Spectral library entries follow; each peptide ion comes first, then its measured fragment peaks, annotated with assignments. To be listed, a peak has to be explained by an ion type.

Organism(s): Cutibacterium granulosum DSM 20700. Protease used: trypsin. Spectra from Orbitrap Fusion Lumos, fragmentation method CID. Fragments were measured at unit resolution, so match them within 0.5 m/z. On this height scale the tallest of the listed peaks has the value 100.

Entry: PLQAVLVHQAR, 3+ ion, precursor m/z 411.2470
```
#1 175.1: 6 [y1]
#2 183.1: 47 [a2]
#3 211.1: 24 [b2]
#4 246.1: 4 [y2]
#5 256.1: 9 [y4++]
#6 339.2: 18 [b3]
#7 362.2: 5 [y6++]
#8 374.2: 11 [y3]
#9 393.2: 5 [b4-NH3]
#10 405.6: 9 [parent-H2O+++]
#11 447.4: 19 [y8++]
#12 509.3: 9 [b5]
#13 511.4: 100 [y9++ or y4]
#14 567.9: 26 [y10++]
#15 610.3: 11 [y5]
#16 622.4: 12 [b6]
#17 623.4: 4 [b6 isotope]
#18 723.5: 7 [y6]
```
Confidence in the match: 99%